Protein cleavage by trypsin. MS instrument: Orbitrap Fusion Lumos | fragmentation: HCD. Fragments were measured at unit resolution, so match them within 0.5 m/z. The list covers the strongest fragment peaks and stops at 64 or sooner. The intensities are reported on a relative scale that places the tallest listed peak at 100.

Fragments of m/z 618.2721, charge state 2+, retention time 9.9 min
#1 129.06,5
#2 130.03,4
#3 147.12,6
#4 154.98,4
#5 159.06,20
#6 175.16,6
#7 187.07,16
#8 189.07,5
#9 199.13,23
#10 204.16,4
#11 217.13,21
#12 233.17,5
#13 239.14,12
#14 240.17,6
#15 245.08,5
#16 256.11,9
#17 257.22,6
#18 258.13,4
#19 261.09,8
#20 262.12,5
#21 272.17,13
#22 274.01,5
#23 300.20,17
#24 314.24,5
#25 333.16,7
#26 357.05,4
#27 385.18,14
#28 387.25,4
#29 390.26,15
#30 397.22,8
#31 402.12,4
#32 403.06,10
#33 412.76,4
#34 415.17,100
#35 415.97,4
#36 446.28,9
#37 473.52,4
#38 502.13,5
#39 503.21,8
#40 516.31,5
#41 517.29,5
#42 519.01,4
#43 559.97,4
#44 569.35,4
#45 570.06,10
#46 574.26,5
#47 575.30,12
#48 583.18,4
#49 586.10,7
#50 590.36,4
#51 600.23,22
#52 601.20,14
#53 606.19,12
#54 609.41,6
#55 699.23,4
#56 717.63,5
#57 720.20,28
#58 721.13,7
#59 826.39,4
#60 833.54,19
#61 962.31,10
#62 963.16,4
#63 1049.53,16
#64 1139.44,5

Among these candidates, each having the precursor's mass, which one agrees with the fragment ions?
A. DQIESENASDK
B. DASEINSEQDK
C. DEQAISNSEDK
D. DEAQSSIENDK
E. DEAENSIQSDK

Selected: B, DASEINSEQDK.

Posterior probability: 0.99
Annotated peaks: 129.06 (y1-H2O) | 147.12 (y1) | 159.06 (a2) | 187.07 (b2) | 245.08 (y2-NH3) | 256.11 (b3-H2O) | 274.01 (b3) | 385.18 (b4-H2O) | 390.26 (y3) | 403.06 (b4) | 502.13 (y4-NH3) | 519.01 (y4) | 606.19 (y5) | 609.41 (prec-H2O²⁺) | 699.23 (b7-H2O) | 720.20 (y6) | 721.13 (y6 iso1) | 833.54 (y7) | 962.31 (y8) | 963.16 (y8 iso1) | 1049.53 (y9)